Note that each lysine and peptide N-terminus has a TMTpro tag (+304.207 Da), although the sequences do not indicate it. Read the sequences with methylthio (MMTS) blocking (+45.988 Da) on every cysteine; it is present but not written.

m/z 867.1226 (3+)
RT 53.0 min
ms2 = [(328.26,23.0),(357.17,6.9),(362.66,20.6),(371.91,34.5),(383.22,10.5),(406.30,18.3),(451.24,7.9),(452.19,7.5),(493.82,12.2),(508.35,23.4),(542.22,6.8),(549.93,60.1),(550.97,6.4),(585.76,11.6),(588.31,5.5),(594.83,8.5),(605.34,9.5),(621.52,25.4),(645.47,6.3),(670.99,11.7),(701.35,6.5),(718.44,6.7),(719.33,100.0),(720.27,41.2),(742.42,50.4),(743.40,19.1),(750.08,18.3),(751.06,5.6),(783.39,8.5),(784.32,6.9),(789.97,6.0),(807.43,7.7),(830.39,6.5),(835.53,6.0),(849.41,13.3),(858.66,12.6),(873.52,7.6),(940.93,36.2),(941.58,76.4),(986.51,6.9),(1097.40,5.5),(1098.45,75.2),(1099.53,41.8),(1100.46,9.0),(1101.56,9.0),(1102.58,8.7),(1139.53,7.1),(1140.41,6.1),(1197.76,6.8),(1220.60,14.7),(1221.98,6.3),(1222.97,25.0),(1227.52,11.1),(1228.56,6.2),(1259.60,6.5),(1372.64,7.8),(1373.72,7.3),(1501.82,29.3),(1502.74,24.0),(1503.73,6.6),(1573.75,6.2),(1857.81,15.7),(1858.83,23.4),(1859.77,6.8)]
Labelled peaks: 371.91 -> y4^2, 406.30 -> b1, 451.24 -> y1, 493.82 -> b7^2, 508.35 -> y2, 549.93 -> y8^2, 594.83 -> b9^2, 621.52 -> b10-H2O^2, 645.47 -> y3, 670.99 -> y10^2, 701.35 -> b4-H2O, 719.33 -> b4, 720.27 -> b4 M+1, 742.42 -> y4, 743.40 -> y4 M+1, 750.08 -> y12^2, 807.43 -> y13^2, 873.52 -> b6, 940.93 -> y16^2, 986.51 -> b7, 1097.40 -> y19^2, 1098.45 -> y8, 1099.53 -> y8 M+1, 1101.56 -> b8, 1227.52 -> y9, 1228.56 -> y9 M+1, 1259.60 -> b10, 1372.64 -> b11, 1373.72 -> b11 M+1, 1501.82 -> b12, 1502.74 -> b12 M+1, 1857.81 -> b16
Interpretation: TPTDPGLDSALEPSGDPHGK
Estimated probability: 0.99
Runners-up: none in contention
Modified residues: only the fixed ones
Molecular formula: C100[13C]14H181N25[15N]4O39
Calculated monoisotopic mass: 2598.3423 Da
Bond coverage: 13 of 19
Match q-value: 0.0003
Species: Homo sapiens
Measured neutral mass: 2598.346 Da
Stretches of unproven order: P2-D4, P5-G6, P13-D16

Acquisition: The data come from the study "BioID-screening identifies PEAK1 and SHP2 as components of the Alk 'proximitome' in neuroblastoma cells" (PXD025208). Source species: Homo sapiens. Experimental condition: strain: neuroblastoma cell line expressing inducible ALK-BirA*; material: cells; extract: streptavidin pull-down of biotinylated proteins. Proteolysis: trypsin. The instrument was Orbitrap Fusion Lumos, and the fragmentation method was CID. Expect fragment mass errors of up to 0.5 m/z.